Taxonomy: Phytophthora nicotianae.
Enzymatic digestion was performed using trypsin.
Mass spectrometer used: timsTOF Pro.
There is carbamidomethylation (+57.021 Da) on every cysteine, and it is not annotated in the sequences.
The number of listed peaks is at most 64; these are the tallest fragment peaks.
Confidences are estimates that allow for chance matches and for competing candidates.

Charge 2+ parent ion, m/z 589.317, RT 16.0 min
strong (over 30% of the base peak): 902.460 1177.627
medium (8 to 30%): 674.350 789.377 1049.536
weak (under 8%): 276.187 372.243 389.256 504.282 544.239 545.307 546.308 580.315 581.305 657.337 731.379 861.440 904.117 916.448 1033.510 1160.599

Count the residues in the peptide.
It contains 10 residues.

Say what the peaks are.
- 545.307: y5
- 674.350: y6
- 789.377: y7
- 902.460: y8
- 1049.536: y9
- 389.256: b3
- 504.282: b4
- 861.440: b7
- 580.315: precursor-18^2
- 1177.627: precursor

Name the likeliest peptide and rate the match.
KFIDEVEAAR [99%]

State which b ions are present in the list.
b3, b4 and b7.

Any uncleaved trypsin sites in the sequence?
Yes; the enzyme missed 1, after K1.